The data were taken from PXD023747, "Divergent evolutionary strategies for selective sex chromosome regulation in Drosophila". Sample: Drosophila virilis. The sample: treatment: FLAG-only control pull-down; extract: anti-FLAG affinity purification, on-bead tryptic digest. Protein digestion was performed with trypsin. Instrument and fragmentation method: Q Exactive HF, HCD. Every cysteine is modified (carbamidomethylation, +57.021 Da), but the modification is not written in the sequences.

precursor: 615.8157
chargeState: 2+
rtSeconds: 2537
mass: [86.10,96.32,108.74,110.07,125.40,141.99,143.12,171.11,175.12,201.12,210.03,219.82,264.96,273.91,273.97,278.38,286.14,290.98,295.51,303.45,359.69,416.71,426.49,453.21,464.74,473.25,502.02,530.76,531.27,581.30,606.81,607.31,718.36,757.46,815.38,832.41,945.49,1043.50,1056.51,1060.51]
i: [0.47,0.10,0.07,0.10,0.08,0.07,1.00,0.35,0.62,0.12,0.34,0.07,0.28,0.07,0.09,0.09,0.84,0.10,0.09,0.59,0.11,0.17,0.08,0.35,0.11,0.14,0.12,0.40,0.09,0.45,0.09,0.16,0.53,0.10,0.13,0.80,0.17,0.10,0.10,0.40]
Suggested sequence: GIDINHKYDR (99%)
Modifications: none | Elemental formula: C53H83N17O17 | Monoisotopic mass: 1229.6153 Da | Precursor mass error: +1.3 ppm | Matched intensity: 75% | Protein match: Large ribosomal subunit protein eL18 (Dvir\GJ13360, B4LI71) | Organism: Drosophila virilis | Neutral mass: 1229.617 Da
Fragment matches: 86.10: imm L/I, 110.07: imm H, 143.12: a2, 171.11: b2, 175.12: y1, 286.14: b3, 359.69: y5^2+, 416.71: y6^2+, 453.21: y3, 464.74: y7-NH3^2+, 473.25: y7^2+, 530.76: y8^2+, 581.30: y4, 606.81: precursor-H2O^2+, 607.31: precursor-NH3^2+, 718.36: y5, 815.38: y6-NH3, 832.41: y6, 945.49: y7, 1043.50: y8-NH3, 1056.51: b9, 1060.51: y8